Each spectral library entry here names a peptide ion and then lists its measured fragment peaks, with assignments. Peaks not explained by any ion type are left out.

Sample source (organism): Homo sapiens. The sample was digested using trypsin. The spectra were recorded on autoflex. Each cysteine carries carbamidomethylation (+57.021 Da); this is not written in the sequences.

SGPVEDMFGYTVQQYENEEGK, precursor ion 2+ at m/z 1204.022
{333.17, 49} [y3]
{470.22, 38} [b5]
{576.25, 49} [y5]
{585.25, 28} [b6]
{698.27, 19} [b7-H2O]
{705.30, 56} [y6]
{716.29, 100} [b7]
{863.36, 77} [b8]
{868.37, 29} [y7]
{1083.44, 20} [b10]
{1124.47, 38} [y9]
{1160.51, 38} [y20(2+)]
{1184.49, 23} [b11]
{1195.51, 77} [p-NH3(2+)]
{1283.56, 43} [b12]
{1411.62, 20} [b13]
{1544.67, 50} [y13]
Conf.: 99%

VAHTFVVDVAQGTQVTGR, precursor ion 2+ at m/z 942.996
{381.22, 10} [a4]
{409.22, 15} [b4]
{432.25, 15} [y4]
{538.28, 36} [b5-H2O]
{556.29, 30} [b5]
{654.35, 12} [b13-H2O(2+)]
{655.35, 62} [b6]
{718.38, 26} [y7]
{727.37, 10} [b14(2+)]
{754.42, 31} [b7]
{768.39, 13} [b15-NH3(2+)]
{847.44, 12} [b17-NH3(2+)]
{857.94, 12} [y16(2+)]
{869.45, 16} [b8]
{917.47, 48} [y9]
{933.99, 47} [p-H2O(2+)]
{934.49, 100} [p-NH3(2+)]
{968.52, 23} [b9]
{1329.73, 17} [y13]
Conf.: 99%

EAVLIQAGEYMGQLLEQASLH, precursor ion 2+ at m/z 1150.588
{201.08, 33} [b2]
{427.22, 50} [y4]
{555.29, 39} [y5]
{654.37, 100} [b6]
{684.34, 42} [y6]
{725.41, 35} [b7]
{764.41, 65} [b8-H2O]
{765.43, 55} [b8-NH3]
{782.45, 84} [b8]
{797.43, 80} [y7]
{887.91, 50} [y16(2+)]
{910.49, 43} [y8]
{1095.57, 11} [y10]
Conf.: 95%

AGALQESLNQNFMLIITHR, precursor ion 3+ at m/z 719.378
{312.18, 27} [y2]
{334.19, 22} [internal ITH-H2O]
{352.20, 20} [internal ITH]
{515.79, 25} [y8(2+)]
{526.31, 22} [y4]
{570.29, 19} [b6]
{685.35, 30} [y11-NH3(2+)]
{752.47, 22} [y6]
{793.92, 100} [y13(2+)]
{858.45, 65} [y14(2+)]
{883.52, 86} [y7]
{884.45, 18} [b9]
{913.47, 23} [y15-H2O(2+)]
{913.96, 65} [y15-NH3(2+)]
{922.48, 22} [y15(2+)]
{922.98, 39} [y15(2+)+i]
{1030.58, 43} [y8]
Conf.: 99%